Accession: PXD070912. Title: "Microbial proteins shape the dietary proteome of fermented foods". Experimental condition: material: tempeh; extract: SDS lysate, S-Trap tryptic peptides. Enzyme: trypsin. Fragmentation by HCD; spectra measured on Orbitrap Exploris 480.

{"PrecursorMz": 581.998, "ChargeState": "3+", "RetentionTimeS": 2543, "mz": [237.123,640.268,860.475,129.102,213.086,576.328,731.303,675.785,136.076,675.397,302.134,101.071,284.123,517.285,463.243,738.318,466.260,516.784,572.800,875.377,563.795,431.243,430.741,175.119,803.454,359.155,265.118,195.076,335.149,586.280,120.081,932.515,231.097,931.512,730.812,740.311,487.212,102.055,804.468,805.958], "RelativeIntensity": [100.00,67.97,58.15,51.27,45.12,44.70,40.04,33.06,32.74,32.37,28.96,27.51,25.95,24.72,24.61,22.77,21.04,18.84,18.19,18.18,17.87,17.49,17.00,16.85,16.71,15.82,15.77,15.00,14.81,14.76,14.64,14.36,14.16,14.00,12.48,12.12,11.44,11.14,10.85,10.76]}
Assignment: KKIVGVFYKGNEYAK 60%; another sequence or form 40%
Peaks accounted for: {"imm. E": 102.06, "imm. F": 120.08, "b2^2": 129.10, "imm. Y": 136.08, "parent-17^3": 576.33}